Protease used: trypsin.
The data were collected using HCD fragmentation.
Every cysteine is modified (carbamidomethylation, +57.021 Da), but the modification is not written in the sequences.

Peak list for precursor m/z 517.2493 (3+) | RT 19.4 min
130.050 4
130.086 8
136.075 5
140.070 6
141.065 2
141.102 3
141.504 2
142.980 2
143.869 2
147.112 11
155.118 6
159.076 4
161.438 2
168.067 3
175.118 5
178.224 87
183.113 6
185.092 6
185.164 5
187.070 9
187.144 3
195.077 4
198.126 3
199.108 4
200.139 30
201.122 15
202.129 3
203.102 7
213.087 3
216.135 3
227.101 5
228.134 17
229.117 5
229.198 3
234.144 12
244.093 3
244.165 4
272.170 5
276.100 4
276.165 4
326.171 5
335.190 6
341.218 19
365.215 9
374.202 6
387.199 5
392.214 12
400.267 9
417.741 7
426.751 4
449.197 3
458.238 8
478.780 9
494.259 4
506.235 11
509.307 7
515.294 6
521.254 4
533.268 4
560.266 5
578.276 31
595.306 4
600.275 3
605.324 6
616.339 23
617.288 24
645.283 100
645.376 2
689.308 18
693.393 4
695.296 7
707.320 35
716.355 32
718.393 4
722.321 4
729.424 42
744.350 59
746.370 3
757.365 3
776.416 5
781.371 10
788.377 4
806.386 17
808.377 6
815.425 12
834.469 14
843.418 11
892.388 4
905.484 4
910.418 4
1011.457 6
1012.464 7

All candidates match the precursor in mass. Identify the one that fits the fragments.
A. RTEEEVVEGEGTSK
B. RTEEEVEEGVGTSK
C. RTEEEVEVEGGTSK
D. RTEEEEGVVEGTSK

Option A: RTEEEVVEGEGTSK. Ion types: b and y; matched: 12 for A, 8 for B, 9 for C and 8 for D.

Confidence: 99%
Peaks accounted for: 130.086 -> y1-NH3 | 147.112 -> y1 | 216.135 -> y2-H2O | 234.144 -> y2 | 244.093 -> int. GEG | 335.190 -> y3 | 374.202 -> y4-H2O | 387.199 -> b3 | 392.214 -> y4 | 506.235 -> b9-H2O++ | 521.254 -> y5 | 560.266 -> y6-H2O | 578.276 -> y6 | 617.288 -> a5 | 645.283 -> b5 | 689.308 -> y7-H2O | 707.320 -> y7 | 716.355 -> a6 | 744.350 -> b6 | 788.377 -> y8-H2O | 806.386 -> y8 | 815.425 -> a7 | 843.418 -> b7 | 1012.464 -> b9-NH3
Looks chimeric with: KAPEVPAPPK (2+), giving 200.139 -> b2 | 244.165 -> y2 | 341.218 -> y3 | 509.307 -> y5 | 693.393 -> b7 | 834.469 -> y8